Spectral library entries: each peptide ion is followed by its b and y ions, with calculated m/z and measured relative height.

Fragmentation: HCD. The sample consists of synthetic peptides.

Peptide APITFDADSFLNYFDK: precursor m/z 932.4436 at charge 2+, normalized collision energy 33
147.113	166	y1
169.097	999	b2
262.140	233	y2
282.181	224	b3
383.229	304	b4
409.208	278	y3
572.271	276	y4
645.324	102	b6
686.314	332	y5
799.398	222	y6
946.467	135	y7
1033.499	265	y8
1148.526	178	y9
1219.563	219	y10
1334.590	350	y11
1481.658	235	y12
1582.706	353	y13

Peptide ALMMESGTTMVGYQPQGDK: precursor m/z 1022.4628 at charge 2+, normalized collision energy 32
147.113	32	y1
185.128	159	b2
316.169	218	b3
319.161	105	y3
447.209	74	b4
447.220	74	y4
544.273	999	y5
576.252	17	b5
663.284	23	b6
672.331	77	y6
821.353	14	b8
835.394	73	y7
892.416	373	y8
922.401	20	b9
991.484	193	y9
1122.525	115	y10
1152.510	16	b11
1223.573	113	y11
1324.620	56	y12
1381.642	133	y13
1468.674	158	y14
1597.706	51	b15
1597.716	51	y15
1728.757	41	y16

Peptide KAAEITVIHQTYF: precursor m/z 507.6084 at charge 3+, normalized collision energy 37
166.086	999	y1
200.139	75	b2
271.176	85	b3
329.150	61	y2
400.219	152	b4
482.285	180	b9²⁺
513.303	159	b5
546.314	139	b10²⁺
596.838	36	b11²⁺
614.351	115	b6
713.419	223	b7
826.503	358	b8
963.562	161	b9

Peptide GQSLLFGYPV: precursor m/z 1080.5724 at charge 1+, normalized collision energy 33
186.087	202	b2
215.139	999	y2
273.119	283	b3
378.202	102	y3
386.203	143	b4
499.287	70	b5
703.377	67	b7
866.441	27	b8

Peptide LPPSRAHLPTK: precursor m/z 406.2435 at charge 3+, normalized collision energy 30
147.113	137	y1
211.144	79	b2
248.160	51	y2
345.213	342	y3
380.217	149	b7²⁺
455.267	34	y8²⁺
458.297	42	y4
503.793	999	y9²⁺
552.320	244	y10²⁺
759.426	97	b7
909.526	8	y8
1006.579	28	y9

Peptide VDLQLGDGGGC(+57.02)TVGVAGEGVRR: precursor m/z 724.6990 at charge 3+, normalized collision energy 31
175.119	29	y1
215.103	117	b2
244.159	4	y4²⁺
328.187	115	b3
337.191	9	y6²⁺
372.709	9	y7²⁺
450.754	26	y9²⁺
456.245	117	b4
487.310	24	y4
500.288	12	y10²⁺
550.812	12	y11²⁺
569.329	41	b5
630.828	18	y12²⁺
659.338	34	y13²⁺
687.849	53	y14²⁺
716.360	518	y15²⁺
744.411	6	y7
773.873	165	y16²⁺
802.384	999	y17²⁺
858.926	686	y18²⁺
922.955	141	y19²⁺
979.497	41	y20²⁺
1037.011	37	y21²⁺

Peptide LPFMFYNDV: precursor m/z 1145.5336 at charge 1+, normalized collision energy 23
489.253	249	b4
636.321	753	b5
657.288	213	y5
788.328	245	y6
799.385	613	b6
913.428	399	b7
1028.455	999	b8
1032.450	173	y8

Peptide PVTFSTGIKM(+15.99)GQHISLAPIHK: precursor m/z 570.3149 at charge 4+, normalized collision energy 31
147.113	379	y1
197.128	587	b2
284.172	446	y2
298.176	122	b3
439.777	43	y8²⁺
467.571	226	b13³⁺
494.309	352	y4
505.266	142	b14³⁺
534.277	196	b15³⁺
565.346	173	y5
595.650	51	b17³⁺
612.005	132	y17³⁺
661.028	203	y18³⁺
674.364	236	y12²⁺
678.430	161	y6
690.346	128	b7
694.710	755	y19³⁺
700.853	178	b13²⁺
727.733	211	y20³⁺
738.411	114	y13²⁺
765.462	999	y7
823.464	111	y15²⁺
878.546	172	y8
892.972	182	b17²⁺
917.504	222	y17²⁺